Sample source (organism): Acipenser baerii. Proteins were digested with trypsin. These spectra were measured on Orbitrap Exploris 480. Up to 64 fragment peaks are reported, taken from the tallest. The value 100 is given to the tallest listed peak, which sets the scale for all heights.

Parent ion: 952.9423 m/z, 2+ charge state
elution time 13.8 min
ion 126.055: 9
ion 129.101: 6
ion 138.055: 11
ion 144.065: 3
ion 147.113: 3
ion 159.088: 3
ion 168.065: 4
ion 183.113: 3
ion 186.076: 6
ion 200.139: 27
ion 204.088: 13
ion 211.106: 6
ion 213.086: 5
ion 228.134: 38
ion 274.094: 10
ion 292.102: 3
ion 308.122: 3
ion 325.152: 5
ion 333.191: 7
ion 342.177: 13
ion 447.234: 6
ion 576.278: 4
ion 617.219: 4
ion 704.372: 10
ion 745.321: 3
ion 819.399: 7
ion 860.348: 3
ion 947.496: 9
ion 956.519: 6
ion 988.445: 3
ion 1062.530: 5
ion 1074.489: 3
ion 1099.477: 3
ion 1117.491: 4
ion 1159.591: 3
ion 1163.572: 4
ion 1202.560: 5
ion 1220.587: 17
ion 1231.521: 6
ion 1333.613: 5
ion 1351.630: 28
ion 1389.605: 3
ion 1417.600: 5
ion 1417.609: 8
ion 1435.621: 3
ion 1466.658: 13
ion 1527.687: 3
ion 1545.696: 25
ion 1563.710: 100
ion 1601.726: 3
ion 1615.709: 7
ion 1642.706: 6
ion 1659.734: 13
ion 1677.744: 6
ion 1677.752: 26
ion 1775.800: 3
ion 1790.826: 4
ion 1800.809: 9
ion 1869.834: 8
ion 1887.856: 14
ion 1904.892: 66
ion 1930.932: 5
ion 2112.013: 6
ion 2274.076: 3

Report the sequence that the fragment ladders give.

The uncharged mass of the precursor at m/z 952.9423 (2+) is 1903.870 Da.

y series from the C-terminal end, starting value H2O + H+ (19.018):
y1 147.113: +128.095 = K
y2 333.191: +186.078 = W
y3 447.234: +114.043 = N
y4 576.278: +129.044 = E
y5 704.372: +128.094 = K
y6 819.399: +115.027 = D
y7 947.496: +128.097 = K
y8 1062.530: +115.034 = D
y9 1163.572: +101.042 = T
y10 1220.587: +57.015 = G
y11 1351.630: +131.043 = M
y12 1466.658: +115.028 = D
y13 1563.710: +97.052 = P
y14 1677.752: +114.042 = N
y15 1790.826: +113.074 = L/I
From the last y ion to the intact peptide (MH+): 114.05 = N

b ladder from the N-terminus, baseline proton = 1.007:
b2 228.134: +227.127 = maybe A + R, or L/I + N, or Q + V; order not shown
b3 342.177: +114.043 = N

With a calculated mass of 1903.873 Da, NLNPDMGTDKDKENWK is the matched peptide. Note that the steps do not separate L from I.

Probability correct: 99%
Identified fragments: 129.101: y1-18, 147.113: y1, 200.139: a2, 211.106: b2-17, 213.086: int PD, 228.134: b2, 325.152: b3-17, 333.191: y2, 342.177: b3, 447.234: y3, 576.278: y4, 617.219: int PDMGTD, 704.372: y5, 819.399: y6, 947.496: y7, 1062.530: y8, 1163.572: y9, 1220.587: y10, 1333.613: y11-18, 1351.630: y11, 1466.658: y12, 1545.696: y13-18, 1563.710: y13, 1659.734: y14-18, 1677.752: y14, 1790.826: y15